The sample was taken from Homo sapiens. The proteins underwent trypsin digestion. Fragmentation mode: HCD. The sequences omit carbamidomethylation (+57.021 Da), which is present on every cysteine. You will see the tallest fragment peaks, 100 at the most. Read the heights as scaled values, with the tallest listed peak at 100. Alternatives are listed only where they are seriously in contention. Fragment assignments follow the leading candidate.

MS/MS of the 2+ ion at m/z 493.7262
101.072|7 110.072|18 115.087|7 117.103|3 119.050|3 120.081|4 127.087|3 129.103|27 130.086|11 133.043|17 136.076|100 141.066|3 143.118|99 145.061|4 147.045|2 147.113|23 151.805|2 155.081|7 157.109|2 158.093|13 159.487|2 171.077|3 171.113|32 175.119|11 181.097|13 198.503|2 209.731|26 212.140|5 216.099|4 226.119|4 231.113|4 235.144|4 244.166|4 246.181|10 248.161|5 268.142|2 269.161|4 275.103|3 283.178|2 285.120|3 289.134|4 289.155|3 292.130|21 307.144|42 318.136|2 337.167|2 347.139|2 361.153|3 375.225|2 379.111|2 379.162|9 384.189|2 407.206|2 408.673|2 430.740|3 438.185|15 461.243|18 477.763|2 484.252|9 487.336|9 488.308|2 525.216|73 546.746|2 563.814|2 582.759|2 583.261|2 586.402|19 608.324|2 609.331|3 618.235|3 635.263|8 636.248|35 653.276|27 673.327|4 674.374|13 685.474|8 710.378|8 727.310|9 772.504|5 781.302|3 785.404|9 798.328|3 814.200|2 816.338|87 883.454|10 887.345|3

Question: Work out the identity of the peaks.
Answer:
| m/z | ion |
|---|---|
| 147.113 | y1 |
| 307.144 | y2 |
| 438.185 | y3 |
| 525.216 | y4 |
| 653.276 | y5 |
| 816.338 | y6 |
| 408.673 | y6++ |
| 171.113 | b2 |
| 129.103 | y1-H2O |
| 130.086 | y1-NH3 |
| 289.134 | y2-H2O |
| 635.263 | y5-H2O |
| 636.248 | y5-NH3 |
| 318.136 | y5-H2O++ |
| 798.328 | y6-H2O |
| 143.118 | a2 |
| 216.099 | int QS |
| 292.130 | int YQ |
| 347.139 | int QSM |
| 361.153 | int YQS-H2O |
| 379.111 | int SMC |
| 379.162 | int YQS |
| 101.072 | imm Q |
| 133.043 | imm C(cam) |
| 136.076 | imm Y |

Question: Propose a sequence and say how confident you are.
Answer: AVYQSMCK (prob. 0.99)

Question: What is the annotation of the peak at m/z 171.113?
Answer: At m/z 171.113 the ion is b2, which denotes the first 2 residues (AV), charge 1+.

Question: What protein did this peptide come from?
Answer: Interleukin-36 gamma (IL36G, Q9NZH8), residues 14 to 21.

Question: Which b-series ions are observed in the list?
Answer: b2.

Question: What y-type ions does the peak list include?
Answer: y1, y2, y3, y4, y5 and y6.